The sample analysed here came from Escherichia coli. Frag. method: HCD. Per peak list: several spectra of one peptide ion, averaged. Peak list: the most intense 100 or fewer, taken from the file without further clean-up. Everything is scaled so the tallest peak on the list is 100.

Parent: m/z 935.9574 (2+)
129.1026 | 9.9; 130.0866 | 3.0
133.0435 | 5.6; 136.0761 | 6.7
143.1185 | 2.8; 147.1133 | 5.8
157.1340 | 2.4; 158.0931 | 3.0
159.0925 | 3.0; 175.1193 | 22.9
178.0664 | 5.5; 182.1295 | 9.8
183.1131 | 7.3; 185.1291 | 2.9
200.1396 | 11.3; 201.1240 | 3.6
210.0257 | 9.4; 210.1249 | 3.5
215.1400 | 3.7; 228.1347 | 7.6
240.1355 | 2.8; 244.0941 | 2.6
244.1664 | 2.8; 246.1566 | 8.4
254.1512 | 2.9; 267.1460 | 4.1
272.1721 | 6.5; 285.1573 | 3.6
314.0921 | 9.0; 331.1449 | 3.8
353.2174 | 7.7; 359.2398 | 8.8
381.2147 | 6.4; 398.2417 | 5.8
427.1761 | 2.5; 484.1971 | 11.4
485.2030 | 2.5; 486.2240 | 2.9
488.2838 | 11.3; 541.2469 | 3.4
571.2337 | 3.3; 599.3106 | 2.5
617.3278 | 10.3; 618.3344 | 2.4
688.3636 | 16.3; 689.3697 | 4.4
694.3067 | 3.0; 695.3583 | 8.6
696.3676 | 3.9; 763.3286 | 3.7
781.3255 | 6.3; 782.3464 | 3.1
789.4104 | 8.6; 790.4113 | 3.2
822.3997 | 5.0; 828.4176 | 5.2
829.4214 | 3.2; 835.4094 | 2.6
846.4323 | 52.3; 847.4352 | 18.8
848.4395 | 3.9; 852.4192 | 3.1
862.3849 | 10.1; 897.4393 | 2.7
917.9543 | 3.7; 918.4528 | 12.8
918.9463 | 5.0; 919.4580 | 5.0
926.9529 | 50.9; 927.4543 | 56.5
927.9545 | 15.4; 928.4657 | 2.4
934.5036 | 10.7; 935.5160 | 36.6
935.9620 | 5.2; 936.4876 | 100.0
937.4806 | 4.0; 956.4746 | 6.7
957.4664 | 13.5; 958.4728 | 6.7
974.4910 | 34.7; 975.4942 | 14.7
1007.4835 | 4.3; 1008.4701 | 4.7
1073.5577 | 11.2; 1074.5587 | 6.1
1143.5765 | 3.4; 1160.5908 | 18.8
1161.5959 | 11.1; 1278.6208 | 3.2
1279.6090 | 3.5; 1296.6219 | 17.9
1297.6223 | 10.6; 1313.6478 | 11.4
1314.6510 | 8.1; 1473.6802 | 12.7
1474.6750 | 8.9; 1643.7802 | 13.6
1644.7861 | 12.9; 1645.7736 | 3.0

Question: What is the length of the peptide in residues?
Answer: The peptide has 17 residues.

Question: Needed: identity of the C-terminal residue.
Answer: Residue: arginine (R).

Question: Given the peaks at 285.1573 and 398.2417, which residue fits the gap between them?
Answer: Spacing 113.0844 -> leucine or isoleucine (L/I), residue mass 113.0841.

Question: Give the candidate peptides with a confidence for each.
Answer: {"QVGLC(+57.02)H(+15.99)SVQGTAEELAR": "secure"}

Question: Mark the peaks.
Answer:
175.1193	y1
246.1566	y2
359.2398	y3
488.2838	y4
617.3278	y5
688.3636	y6
789.4104	y7
846.4323	y8
974.4910	y9
1073.5577	y10
1160.5908	y11
1313.6478	y12
1473.6802	y13
1643.7802	y15
822.3997	y15^2
228.1347	b2
285.1573	b3
398.2417	b4
158.0931	y1-NH3
599.3106	y5-H2O
828.4176	y8-H2O
956.4746	y9-H2O
957.4664	y9-NH3
1143.5765	y11-NH3
1296.6219	y12-NH3
210.1249	b2-H2O
267.1460	b3-H2O
381.2147	b4-NH3
541.2469	b5-NH3
694.3067	b6-NH3
781.3255	b7-NH3
1007.4835	b9-H2O
1008.4701	b9-NH3
200.1396	a2
926.9529	precursor-H2O^2
935.9620	precursor^2
157.1340	int(LA-CO)
185.1291	int(LA)
314.0921	int(C(+57.02)H(+15.99))
331.1449	int(GLC(+57.02))
427.1761	int(LC(+57.02)H(+15.99))
484.1971	int(GLC(+57.02)H(+15.99))
133.0435	C(cam) immonium
485.2030	int(GLC(+57.02)H(+15.99)) iso1
618.3344	y5 iso1
689.3697	y6 iso1
790.4113	y7 iso1
829.4214	y8-H2O iso1
847.4352	y8 iso1
848.4395	y8 iso2
927.4543	precursor-H2O^2 iso1
927.9545	precursor-H2O^2 iso2
928.4657	precursor-H2O^2 iso3
958.4728	y9-NH3 iso1
975.4942	y9 iso1
1074.5587	y10 iso1
1161.5959	y11 iso1
1297.6223	y12-NH3 iso1
1314.6510	y12 iso1
1474.6750	y13 iso1
1644.7861	y15 iso1
1645.7736	y15 iso2

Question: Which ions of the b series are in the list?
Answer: b2, b3 and b4.